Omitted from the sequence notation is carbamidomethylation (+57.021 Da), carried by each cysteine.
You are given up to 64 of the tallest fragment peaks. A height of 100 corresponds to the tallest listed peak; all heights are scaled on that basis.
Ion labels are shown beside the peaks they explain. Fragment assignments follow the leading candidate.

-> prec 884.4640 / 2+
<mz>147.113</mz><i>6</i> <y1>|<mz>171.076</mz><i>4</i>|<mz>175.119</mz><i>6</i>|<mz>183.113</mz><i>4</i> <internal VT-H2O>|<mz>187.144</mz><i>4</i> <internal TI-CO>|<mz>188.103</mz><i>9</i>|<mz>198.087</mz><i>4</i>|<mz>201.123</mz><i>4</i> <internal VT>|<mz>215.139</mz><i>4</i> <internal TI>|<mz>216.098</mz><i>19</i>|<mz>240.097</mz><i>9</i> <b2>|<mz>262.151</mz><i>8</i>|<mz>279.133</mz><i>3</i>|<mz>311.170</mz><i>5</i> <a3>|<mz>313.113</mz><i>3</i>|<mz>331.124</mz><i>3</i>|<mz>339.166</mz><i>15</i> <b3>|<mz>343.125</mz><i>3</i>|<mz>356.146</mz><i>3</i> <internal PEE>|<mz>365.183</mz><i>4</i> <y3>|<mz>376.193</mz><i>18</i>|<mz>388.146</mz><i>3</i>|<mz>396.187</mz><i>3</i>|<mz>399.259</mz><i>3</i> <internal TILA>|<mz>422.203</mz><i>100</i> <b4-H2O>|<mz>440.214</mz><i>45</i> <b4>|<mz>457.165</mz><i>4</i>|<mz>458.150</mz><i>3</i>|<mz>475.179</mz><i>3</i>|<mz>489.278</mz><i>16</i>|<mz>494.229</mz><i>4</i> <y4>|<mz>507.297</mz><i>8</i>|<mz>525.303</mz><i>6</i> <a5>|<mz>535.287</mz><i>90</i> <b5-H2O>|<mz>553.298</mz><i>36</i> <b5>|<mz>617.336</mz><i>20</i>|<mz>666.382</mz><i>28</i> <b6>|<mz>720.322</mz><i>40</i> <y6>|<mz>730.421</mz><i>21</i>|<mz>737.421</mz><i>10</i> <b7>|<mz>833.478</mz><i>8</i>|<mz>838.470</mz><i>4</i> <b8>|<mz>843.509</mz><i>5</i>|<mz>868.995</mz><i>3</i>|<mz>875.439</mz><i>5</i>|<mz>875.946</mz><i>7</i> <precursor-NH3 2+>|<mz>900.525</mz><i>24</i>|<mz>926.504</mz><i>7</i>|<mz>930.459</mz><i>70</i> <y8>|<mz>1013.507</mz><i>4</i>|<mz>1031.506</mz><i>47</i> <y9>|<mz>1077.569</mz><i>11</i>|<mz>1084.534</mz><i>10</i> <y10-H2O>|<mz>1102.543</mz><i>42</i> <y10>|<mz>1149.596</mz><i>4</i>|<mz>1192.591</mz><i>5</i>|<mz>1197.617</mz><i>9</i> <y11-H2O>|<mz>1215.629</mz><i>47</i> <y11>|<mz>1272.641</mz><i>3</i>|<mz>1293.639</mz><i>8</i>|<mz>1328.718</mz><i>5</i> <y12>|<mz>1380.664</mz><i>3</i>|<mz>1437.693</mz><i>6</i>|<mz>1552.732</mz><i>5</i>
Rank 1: (pyro)-QQVTILATPLPEESMK
Match confidence: secure, 99%
Other possibilities: none close
Precursor mass error: +0.6 ppm | Backbone bonds with an ion: 11 of 15 | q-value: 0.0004 | Source protein: Syntaxin-4 (STX4, Q12846) | Observed mass: 1766.913 Da | Order taken from the database: Q1-Q2, P9-L10, P11-E12, S14-M15

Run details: The analysed material came from Homo sapiens. Experimental condition: strain: HEK293T; material: TRIM72-bound microvesicle fraction (size exclusion chromatography); genotype: overexpression of 2xStrep-tagged human TRIM72; time: 48 h after transfection; extract: streptactin affinity purification and size exclusion fraction, FASP digest. The proteins underwent trypsin digestion. How were the spectra acquired? On Q Exactive, using HCD.